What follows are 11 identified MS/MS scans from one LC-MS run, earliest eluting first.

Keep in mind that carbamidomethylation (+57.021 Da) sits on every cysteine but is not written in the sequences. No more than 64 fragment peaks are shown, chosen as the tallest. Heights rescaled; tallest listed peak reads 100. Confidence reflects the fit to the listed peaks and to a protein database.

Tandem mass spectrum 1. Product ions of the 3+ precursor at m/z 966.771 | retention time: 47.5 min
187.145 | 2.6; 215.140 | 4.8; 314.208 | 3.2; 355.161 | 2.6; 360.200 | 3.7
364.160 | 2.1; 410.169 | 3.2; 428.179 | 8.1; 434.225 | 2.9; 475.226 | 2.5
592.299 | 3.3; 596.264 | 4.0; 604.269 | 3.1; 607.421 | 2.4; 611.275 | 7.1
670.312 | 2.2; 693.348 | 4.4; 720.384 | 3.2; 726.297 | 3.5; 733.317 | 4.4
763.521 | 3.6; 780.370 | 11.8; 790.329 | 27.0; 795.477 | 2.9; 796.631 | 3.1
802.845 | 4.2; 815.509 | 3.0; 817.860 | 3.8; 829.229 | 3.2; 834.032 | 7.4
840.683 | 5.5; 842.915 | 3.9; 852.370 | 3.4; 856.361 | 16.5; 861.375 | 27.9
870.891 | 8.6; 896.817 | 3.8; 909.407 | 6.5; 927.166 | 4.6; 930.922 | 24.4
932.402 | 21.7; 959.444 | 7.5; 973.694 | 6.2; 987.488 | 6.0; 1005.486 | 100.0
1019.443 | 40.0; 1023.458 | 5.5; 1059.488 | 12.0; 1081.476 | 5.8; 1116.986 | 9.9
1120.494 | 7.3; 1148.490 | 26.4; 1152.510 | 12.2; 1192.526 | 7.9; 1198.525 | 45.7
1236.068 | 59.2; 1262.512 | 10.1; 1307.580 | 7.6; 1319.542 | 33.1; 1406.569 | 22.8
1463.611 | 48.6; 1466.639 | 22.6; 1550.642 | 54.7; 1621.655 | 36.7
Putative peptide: GPSADPAADAGQPEAKEDADPQSTSATGEK (0.90)
Chemical formula: C117H184N34O52 | Explained intensity: 28% | Backbone bonds with an ion: 10 of 29 | Source protein: AP2 domain transcription factor AP2VIII-2 (TGRH88_077090, A0A7J6K4D0) | Organism: Toxoplasma gondii | Neutral mass: 2897.291 Da
Interpreted peaks: 355.16 is int QPE; 410.17 is b5-H2O; 428.18 is b5; 434.23 is y4; 592.30 is y6; 596.26 is b7; 693.35 is y7; 780.37 is y8; 930.92 is y18++; 987.49 is y10-H2O; 1005.49 is y10; 1023.46 is y20++; 1120.49 is y11; 1236.07 is y25++

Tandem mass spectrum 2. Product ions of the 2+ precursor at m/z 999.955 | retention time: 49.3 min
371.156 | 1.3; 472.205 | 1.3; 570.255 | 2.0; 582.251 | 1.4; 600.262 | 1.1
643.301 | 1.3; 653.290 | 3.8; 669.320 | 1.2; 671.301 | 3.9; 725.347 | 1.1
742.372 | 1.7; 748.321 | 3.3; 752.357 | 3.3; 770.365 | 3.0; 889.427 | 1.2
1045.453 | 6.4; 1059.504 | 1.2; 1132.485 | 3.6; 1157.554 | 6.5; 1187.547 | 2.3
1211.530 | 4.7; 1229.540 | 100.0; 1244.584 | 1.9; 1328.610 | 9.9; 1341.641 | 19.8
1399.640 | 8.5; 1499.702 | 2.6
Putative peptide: TPTGDQAVPSPAEGENDASR (0.90)
Chemical formula: C80H127N25O35 | Explained intensity: 81% | Backbone bonds with an ion: 7 of 19 | Source protein: SNF2 family N-terminal domain containing protein (BN1205_060250, B9Q6I4) | Organism: Toxoplasma gondii | Neutral mass: 1997.895 Da
Interpreted peaks: 371.16 is int PTGD; 472.21 is b5; 570.26 is int PTGDQA; 582.25 is b6-H2O; 600.26 is b6; 643.30 is a7; 653.29 is b7-H2O; 671.30 is b7; 742.37 is a8; 748.32 is y7; 752.36 is b8-H2O; 770.37 is b8; 1045.45 is y10; 1132.49 is y11; 1211.53 is y12-H2O; 1229.54 is y12; 1328.61 is y13; 1399.64 is y14

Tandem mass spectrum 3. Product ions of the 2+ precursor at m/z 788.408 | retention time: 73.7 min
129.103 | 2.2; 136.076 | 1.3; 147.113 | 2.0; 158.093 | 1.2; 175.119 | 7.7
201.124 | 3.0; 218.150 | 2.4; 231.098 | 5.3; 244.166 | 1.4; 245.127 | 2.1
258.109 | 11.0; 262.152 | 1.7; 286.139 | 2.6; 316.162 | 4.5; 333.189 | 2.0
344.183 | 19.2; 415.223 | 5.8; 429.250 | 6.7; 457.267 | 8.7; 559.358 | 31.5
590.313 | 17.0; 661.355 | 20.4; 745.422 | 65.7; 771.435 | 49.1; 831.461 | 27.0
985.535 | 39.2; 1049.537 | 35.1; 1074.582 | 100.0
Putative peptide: AADIGVAM(ox)GIAGTDVAK (0.90)
Chemical formula: C66H114N18O24S | Explained intensity: 35% | Backbone bonds with an ion: 7 of 16 | Source protein: P-type sodium-transporting ATPase4 (ATP4, B9QMJ0) | Organism: Toxoplasma gondii | Neutral mass: 1574.801 Da
Interpreted peaks: 129.10 is y1-H2O; 147.11 is y1; 201.12 is y2-NH3; 218.15 is y2; 258.11 is b3; 286.14 is int DIG; 415.22 is y4-NH3; 590.31 is y6; 661.36 is y7; 831.46 is y9; 985.54 is y11-CH4SO; 1049.54 is y11

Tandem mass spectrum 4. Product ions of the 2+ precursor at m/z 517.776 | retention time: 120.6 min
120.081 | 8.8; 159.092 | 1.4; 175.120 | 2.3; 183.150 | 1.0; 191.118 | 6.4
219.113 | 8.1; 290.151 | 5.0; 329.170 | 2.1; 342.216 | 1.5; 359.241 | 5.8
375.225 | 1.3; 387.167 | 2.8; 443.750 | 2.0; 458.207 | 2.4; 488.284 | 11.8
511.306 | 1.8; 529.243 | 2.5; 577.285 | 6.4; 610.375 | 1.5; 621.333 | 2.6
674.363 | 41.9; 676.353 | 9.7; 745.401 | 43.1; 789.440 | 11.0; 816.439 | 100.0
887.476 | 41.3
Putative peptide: FAAAWEALR (0.99)
Chemical formula: C49H71N13O12 | Explained intensity: 88% | Backbone bonds with an ion: 7 of 8 | Source protein: CTP synthase (BN1205_105030, B6KVB6) | Organism: Toxoplasma gondii | Neutral mass: 1033.537 Da
Interpreted peaks: 120.08 is imm(F); 159.09 is imm(W); 175.12 is y1; 191.12 is a2; 219.11 is b2; 290.15 is b3; 329.17 is y5-NH3++; 342.22 is y3-NH3; 359.24 is y3; 387.17 is int AWE; 458.21 is int AAWE; 488.28 is y4; 674.36 is y5; 745.40 is y6; 816.44 is y7; 887.48 is y8
Probable co-eluting peptide: FPLVSDLDK (2+), giving 375.23 is y3; 577.29 is y5; 676.35 is y6; 789.44 is y7

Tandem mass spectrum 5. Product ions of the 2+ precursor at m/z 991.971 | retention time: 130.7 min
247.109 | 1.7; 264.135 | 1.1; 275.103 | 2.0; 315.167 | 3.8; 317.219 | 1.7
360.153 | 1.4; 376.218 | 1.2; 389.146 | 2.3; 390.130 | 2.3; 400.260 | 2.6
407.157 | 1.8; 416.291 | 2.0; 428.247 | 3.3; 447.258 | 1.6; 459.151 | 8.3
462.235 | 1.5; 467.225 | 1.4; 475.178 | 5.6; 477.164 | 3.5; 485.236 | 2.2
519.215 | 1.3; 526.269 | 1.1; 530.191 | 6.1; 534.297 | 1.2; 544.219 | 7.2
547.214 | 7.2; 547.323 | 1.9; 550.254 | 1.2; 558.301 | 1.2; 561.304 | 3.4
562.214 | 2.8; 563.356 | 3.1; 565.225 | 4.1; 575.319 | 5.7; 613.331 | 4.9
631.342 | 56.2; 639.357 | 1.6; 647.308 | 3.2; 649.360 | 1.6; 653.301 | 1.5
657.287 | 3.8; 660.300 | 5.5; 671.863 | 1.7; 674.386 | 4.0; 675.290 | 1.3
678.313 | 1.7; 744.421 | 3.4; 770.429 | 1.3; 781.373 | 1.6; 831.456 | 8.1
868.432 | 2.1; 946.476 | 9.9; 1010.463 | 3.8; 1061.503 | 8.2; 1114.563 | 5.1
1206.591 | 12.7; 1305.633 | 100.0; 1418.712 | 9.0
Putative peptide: QYDSALPFDDSIPSASAAK (0.99)
Chemical formula: C87H131N21O32 | Explained intensity: 70% | Backbone bonds with an ion: 11 of 18 | Source protein: DnaJ domain-containing protein (BN1205_046040, V4ZCU3) | Organism: Toxoplasma gondii | Neutral mass: 1981.927 Da
Interpreted peaks: 264.14 is a2; 275.10 is b2-NH3; 360.15 is int PFD; 376.22 is y4; 389.15 is b3-H2O; 390.13 is b3-NH3; 407.16 is b3; 447.26 is y5; 475.18 is int PFDD; 477.16 is b4-NH3; 485.24 is int PSASAA; 534.30 is y6; 547.21 is b5-H2O; 562.21 is int PFDDS; 565.23 is b5; 613.33 is y7-H2O; 631.34 is y7; 660.30 is b6-H2O; 678.31 is b6; 744.42 is y8; 831.46 is y9; 946.48 is y10; 1061.50 is y11; 1305.63 is y13; 1418.71 is y14

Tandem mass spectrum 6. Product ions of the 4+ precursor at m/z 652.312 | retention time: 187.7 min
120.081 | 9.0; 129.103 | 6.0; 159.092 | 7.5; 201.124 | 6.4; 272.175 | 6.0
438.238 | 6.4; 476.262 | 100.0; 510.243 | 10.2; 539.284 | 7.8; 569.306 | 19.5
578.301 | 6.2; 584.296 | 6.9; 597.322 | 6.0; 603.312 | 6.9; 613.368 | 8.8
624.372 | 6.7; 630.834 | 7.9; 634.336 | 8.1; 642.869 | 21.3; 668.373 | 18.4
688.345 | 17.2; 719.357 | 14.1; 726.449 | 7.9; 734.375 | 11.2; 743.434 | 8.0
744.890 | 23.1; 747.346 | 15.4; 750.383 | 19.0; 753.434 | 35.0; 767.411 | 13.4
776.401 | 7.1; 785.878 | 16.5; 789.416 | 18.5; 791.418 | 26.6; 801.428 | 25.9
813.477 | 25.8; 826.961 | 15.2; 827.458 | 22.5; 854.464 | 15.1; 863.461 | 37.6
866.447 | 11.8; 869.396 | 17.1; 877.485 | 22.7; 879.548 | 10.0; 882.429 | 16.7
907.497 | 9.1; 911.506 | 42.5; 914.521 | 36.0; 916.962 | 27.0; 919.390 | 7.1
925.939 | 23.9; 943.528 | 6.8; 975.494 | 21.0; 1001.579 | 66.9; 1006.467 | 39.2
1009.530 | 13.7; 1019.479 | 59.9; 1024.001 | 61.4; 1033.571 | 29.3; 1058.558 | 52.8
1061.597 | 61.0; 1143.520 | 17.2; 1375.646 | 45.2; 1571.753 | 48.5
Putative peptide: NMWQPVLELTHNHGTEQDPGFR (0.90)
Chemical formula: C114H168N34O35S | Explained intensity: 22% | Backbone bonds with an ion: 8 of 21 | Source protein: Lactoylglutathione lyase (BN1205_003380, B6KH64) | Organism: Toxoplasma gondii | Neutral mass: 2605.219 Da
Interpreted peaks: 120.08 is imm(F); 159.09 is imm(W); 476.26 is y4; 719.36 is y6; 869.40 is y15++; 925.94 is y16++; 975.49 is y17++; 1006.47 is y9; 1024.00 is y18++; 1143.52 is y10

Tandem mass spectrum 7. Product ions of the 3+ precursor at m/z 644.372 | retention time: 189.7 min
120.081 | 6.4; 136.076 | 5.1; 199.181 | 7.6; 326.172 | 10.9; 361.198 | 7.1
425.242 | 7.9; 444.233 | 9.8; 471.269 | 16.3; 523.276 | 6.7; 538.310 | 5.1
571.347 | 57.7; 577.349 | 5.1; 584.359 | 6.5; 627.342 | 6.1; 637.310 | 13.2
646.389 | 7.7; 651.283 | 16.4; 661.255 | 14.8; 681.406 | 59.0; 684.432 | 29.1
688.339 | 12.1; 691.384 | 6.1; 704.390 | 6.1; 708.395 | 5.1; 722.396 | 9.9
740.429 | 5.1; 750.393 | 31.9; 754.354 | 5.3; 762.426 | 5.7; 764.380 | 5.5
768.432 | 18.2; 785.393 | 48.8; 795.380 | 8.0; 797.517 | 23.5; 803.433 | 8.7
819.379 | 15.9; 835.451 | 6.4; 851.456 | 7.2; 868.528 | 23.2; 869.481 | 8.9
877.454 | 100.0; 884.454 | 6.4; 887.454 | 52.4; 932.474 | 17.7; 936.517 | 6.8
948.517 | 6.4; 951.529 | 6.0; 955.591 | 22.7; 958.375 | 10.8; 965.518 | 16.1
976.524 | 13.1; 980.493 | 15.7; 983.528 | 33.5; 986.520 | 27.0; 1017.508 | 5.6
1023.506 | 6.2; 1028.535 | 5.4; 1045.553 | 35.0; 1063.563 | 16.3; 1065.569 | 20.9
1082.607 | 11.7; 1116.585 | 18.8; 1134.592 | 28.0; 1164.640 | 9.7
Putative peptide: LLAAHAGGADVSALLPEVVK (0.90)
Chemical formula: C87H147N23O26 | Explained intensity: 38% | Backbone bonds with an ion: 9 of 19 | Source protein: Adaptin N terminal region domain-containing protein (BN1205_082960, B9QDX9) | Organism: Toxoplasma gondii | Neutral mass: 1930.094 Da
Interpreted peaks: 199.18 is a2; 326.17 is int PEV; 425.24 is int PEVV; 523.28 is b12-H2O++; 571.35 is y5; 577.35 is b6; 684.43 is y6; 691.38 is b8; 704.39 is y15-H2O++; 762.43 is b9; 797.52 is y7; 877.45 is b10; 955.59 is y9; 976.52 is b11; 1045.55 is b12-H2O; 1063.56 is b12; 1116.59 is b13-H2O; 1134.59 is b13

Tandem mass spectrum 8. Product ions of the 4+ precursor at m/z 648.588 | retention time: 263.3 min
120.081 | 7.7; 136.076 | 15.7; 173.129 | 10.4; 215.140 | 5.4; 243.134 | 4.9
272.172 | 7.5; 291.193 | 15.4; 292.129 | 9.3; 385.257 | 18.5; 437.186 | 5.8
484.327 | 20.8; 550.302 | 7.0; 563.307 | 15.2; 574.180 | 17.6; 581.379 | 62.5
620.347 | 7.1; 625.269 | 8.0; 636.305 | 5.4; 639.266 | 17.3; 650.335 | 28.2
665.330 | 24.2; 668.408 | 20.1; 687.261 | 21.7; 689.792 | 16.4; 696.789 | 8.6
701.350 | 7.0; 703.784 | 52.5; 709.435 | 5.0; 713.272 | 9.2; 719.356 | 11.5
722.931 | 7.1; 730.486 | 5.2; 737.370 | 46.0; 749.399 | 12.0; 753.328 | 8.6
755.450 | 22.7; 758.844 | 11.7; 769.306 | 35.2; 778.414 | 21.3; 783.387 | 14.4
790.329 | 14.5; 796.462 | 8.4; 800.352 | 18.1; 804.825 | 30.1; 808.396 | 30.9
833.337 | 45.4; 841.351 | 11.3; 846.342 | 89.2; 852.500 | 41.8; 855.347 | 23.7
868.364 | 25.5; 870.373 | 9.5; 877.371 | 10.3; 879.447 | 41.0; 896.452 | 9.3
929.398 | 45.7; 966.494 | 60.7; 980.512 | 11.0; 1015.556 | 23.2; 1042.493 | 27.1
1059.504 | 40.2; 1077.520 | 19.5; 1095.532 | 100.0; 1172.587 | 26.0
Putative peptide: GAYLEFFEAQGHLIYPSSPVIPR (0.90)
Chemical formula: C123H179N29O33 | Explained intensity: 26% | Backbone bonds with an ion: 9 of 22 | Neutral mass: 2590.323 Da
Interpreted peaks: 120.08 is imm(F); 136.08 is imm(Y); 272.17 is y2; 291.19 is y5++; 292.13 is b3; 385.26 is y3; 484.33 is y4; 581.38 is y5; 668.41 is y6; 755.45 is y7; 852.50 is y8; 1015.56 is y9; 1095.53 is b20-NH3++

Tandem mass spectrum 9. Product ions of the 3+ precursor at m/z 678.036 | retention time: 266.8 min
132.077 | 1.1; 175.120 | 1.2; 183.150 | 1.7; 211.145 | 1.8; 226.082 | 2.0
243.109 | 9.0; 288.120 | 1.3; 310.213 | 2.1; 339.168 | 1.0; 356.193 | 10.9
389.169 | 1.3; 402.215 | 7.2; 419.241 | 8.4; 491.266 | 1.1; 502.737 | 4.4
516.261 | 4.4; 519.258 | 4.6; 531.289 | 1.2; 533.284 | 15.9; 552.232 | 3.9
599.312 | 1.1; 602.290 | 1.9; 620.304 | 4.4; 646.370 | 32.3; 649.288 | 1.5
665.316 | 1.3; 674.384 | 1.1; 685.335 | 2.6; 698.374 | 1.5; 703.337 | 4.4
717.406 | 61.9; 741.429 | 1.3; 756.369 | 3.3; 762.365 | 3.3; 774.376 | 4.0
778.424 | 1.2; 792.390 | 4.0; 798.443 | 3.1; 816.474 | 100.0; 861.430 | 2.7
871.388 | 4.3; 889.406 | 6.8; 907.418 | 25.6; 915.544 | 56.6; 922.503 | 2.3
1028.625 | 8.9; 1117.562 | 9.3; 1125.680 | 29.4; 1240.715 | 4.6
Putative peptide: NQIYTTADPLVVAINPFR (0.99)
Chemical formula: C93H146N24O27 | Explained intensity: 91% | Backbone bonds with an ion: 14 of 17 | Neutral mass: 2031.086 Da
Interpreted peaks: 175.12 is y1; 183.15 is int PL-CO; 211.15 is int PL; 226.08 is b2-NH3; 243.11 is b2; 288.12 is int TAD; 310.21 is int PLV; 339.17 is b3-NH3; 356.19 is b3; 389.17 is int TTAD; 402.22 is y3-NH3; 419.24 is y3; 516.26 is y4-NH3; 519.26 is b4; 533.28 is y4; 602.29 is b5-H2O; 620.30 is b5; 646.37 is y5; 703.34 is b6-H2O; 717.41 is y6; 774.38 is b7-H2O; 792.39 is b7; 816.47 is y7; 889.41 is b8-H2O; 907.42 is b8; 915.54 is y8; 1028.63 is y9; 1117.56 is b10; 1125.68 is y10; 1240.72 is y11

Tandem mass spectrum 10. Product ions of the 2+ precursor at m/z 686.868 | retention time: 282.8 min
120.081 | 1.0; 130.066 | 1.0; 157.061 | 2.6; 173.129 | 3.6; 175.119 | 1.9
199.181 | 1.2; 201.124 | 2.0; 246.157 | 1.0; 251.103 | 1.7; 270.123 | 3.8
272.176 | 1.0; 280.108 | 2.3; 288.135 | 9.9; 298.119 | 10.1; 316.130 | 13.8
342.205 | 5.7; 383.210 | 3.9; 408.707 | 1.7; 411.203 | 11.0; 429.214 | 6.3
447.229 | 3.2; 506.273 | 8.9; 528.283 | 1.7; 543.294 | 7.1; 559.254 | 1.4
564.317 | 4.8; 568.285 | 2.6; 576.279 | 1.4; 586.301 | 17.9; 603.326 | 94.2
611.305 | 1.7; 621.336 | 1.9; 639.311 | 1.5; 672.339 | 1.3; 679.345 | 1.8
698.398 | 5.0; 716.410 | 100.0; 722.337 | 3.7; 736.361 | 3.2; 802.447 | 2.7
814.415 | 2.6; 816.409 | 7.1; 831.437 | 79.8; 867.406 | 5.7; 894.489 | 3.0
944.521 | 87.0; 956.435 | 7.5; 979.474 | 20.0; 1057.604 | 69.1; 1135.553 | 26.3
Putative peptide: EWLLDLPPFSR (0.99)
Chemical formula: C66H97N15O17 | Explained intensity: 80% | Backbone bonds with an ion: 7 of 10 | Source protein: Uncharacterized protein (BN1205_049070, B9QNT6) | Organism: Toxoplasma gondii | Neutral mass: 1371.721 Da
Interpreted peaks: 120.08 is imm(F); 175.12 is y1; 288.14 is a2; 298.12 is b2-H2O; 316.13 is b2; 342.21 is int LLD; 411.20 is b3-H2O; 429.21 is b3; 506.27 is y4; 528.28 is int WLLD; 586.30 is y5-NH3; 603.33 is y5; 639.31 is b5-H2O; 698.40 is y6-H2O; 716.41 is y6; 814.42 is y7-NH3; 831.44 is y7; 944.52 is y8; 1057.60 is y9

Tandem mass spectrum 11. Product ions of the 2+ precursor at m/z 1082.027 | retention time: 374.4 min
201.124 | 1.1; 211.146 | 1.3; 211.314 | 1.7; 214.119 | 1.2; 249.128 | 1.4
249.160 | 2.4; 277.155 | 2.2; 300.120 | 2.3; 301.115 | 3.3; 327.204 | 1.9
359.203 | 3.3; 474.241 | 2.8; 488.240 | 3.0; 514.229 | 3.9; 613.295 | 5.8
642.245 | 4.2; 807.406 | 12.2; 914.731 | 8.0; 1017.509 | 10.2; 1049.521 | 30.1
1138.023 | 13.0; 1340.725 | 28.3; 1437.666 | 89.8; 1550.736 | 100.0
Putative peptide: GDQVNVICDILETFAESPR (0.90)
Chemical formula: C92H147N25O33S | Explained intensity: 76% | Backbone bonds with an ion: 8 of 18 | Source protein: HEAT repeat-containing protein (BN1205_051420, V5AWP5) | Organism: Toxoplasma gondii | Neutral mass: 2162.039 Da
Interpreted peaks: 214.12 is int VN; 301.12 is b3; 327.20 is int NVI; 359.20 is y3; 488.24 is y4; 514.23 is b5; 613.30 is b6; 807.41 is y7; 1049.52 is y9; 1437.67 is y12; 1550.74 is y13

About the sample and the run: Organisms in this study: Homo sapiens and Toxoplasma gondii RH. The protein sample was treated with trypsin for digestion. Spectra from Q Exactive HF.